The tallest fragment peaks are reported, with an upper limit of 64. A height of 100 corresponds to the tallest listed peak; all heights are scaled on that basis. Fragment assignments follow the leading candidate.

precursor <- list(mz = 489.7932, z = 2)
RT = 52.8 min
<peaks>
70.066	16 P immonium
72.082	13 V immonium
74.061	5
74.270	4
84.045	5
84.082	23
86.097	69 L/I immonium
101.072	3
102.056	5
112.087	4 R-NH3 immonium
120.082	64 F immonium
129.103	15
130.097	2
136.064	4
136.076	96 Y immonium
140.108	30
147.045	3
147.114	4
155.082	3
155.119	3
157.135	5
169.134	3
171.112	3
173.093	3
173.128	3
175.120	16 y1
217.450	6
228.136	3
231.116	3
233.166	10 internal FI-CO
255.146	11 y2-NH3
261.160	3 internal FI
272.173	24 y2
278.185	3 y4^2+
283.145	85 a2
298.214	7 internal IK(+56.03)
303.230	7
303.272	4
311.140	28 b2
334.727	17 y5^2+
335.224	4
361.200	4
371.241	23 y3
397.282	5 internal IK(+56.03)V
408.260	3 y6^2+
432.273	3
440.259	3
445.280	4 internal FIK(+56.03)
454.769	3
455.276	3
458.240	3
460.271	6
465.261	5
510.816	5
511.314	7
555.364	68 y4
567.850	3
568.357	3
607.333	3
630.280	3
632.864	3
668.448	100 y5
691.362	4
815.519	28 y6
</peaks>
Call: YFIK(+56.03)VPR, 0.90
Modified residues: propionylation on K4; Chemical formula: C49H75N11O10; Monoisotopic mass: 977.5698 Da; Share of listed intensity explained: 77%; Bonds covered: 6 of 6; Neutral mass: 977.572 Da

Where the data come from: Organism(s): Homo sapiens. Sample conditions: strain: U2OS; material: cells (histone gel bands from total extract). Cleaved with trypsin. Acquired on Q Exactive HF with HCD.